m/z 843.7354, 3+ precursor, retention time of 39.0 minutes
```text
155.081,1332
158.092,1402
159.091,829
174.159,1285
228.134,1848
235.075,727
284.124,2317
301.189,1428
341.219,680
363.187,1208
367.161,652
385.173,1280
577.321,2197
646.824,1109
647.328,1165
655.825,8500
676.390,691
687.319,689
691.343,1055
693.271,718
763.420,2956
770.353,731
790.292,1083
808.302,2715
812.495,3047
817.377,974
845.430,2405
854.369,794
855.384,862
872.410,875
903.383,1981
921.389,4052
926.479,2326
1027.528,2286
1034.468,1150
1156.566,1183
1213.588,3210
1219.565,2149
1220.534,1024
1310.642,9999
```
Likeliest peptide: ISM[Oxidation]SEEDLLNAPGETYSVTLSEK
Confidence: very strong, 99%
PTMs: oxidation on M3 | Elemental formula: C107H173N25O43S | Error: +0.2 ppm | Intensity explained: 78% | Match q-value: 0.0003 | Precursor neutral mass: 2528.184 Da
Fragment assignments:
```text
155.081,1332 = internal PG
158.092,1402 = n/a
159.091,829 = n/a
174.159,1285 = n/a
228.134,1848 = internal LN
235.075,727 = internal SM[Oxidation]
284.124,2317 = internal PGE
301.189,1428 = n/a
341.219,680 = internal LLN
363.187,1208 = y3
367.161,652 = n/a
385.173,1280 = internal PGET
577.321,2197 = y5
646.824,1109 = y12-H2O++
647.328,1165 = y12-H2O++ isotope
655.825,8500 = y12++
676.390,691 = y6
687.319,689 = n/a
691.343,1055 = y13++
693.271,718 = b6
763.420,2956 = y7
770.353,731 = n/a
790.292,1083 = b7-H2O
808.302,2715 = b7
812.495,3047 = n/a
817.377,974 = n/a
845.430,2405 = n/a
854.369,794 = n/a
855.384,862 = n/a
872.410,875 = n/a
903.383,1981 = b8-H2O
921.389,4052 = b8
926.479,2326 = y8
1027.528,2286 = y9
1034.468,1150 = b9
1156.566,1183 = y10
1213.588,3210 = y11
1219.565,2149 = b11
1220.534,1024 = n/a
1310.642,9999 = y12
```

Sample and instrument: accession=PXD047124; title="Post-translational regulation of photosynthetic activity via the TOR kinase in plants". Biological source: Nicotiana benthamiana. Digestion of the proteins employed trypsin. The instrument in this experiment was Q Exactive; ions were fragmented by HCD.